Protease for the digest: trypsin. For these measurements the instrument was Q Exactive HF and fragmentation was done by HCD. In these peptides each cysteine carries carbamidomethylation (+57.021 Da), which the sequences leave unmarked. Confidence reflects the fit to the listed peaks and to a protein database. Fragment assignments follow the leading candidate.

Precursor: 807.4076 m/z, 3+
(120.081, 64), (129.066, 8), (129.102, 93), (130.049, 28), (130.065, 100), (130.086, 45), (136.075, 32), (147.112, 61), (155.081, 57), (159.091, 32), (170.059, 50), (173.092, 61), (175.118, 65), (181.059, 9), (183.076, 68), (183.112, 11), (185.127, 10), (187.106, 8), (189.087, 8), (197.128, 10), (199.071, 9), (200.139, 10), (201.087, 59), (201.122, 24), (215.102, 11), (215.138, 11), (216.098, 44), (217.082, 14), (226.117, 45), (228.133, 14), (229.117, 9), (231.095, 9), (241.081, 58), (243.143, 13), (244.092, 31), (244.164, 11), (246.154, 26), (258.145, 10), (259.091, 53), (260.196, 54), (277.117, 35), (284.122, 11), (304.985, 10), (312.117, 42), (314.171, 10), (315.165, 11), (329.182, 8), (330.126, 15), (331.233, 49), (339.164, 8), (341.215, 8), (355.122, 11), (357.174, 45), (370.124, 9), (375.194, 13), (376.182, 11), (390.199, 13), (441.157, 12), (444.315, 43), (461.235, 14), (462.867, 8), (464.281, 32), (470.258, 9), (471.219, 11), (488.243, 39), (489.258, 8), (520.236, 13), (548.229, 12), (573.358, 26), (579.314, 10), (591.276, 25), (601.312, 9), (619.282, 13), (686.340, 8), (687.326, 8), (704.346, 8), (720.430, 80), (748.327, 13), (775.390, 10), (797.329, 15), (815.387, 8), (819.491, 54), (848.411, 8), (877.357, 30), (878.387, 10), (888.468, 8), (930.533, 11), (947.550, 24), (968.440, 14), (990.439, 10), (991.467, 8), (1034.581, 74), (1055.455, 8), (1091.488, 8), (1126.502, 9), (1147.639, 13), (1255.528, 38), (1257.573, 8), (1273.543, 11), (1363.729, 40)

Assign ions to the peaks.
147.112 is y1 +K; 260.196 is y2 +L; 331.233 is y3 +A; 444.315 is y4 +I; 573.358 is y5 +E; 720.430 is y6 +F; 819.491 is y7 +V; 947.550 is y8 +Q; 1034.581 is y9 +S; 1363.729 is y12 +SEI; 201.087 is b2 +EA; 330.126 is b3 +E; 1273.543 is b11; 129.102 is y1-H2O; 130.086 is y1-NH3; 930.533 is y8-NH3; 183.076 is b2-H2O; 312.117 is b3-H2O; 441.157 is b4-H2O; 797.329 is b7-H2O; 520.236 is b9-H2O 2+; 1126.502 is b10-H2O; 1255.528 is b11-H2O; 173.092 is a2; 314.171 is int. EIA; 315.165 is int. SQV; 329.182 is int. ISQ; 339.164 is int. ENL-H2O; 357.174 is int. ENL; 376.182 is int. VFE; 390.199 is int. FEI; 461.235 is int. FEIA; 471.219 is int. ENLN; 120.081 is Imm-F

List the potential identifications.
* EAEEENLNKSEISQVFEIALK - 99%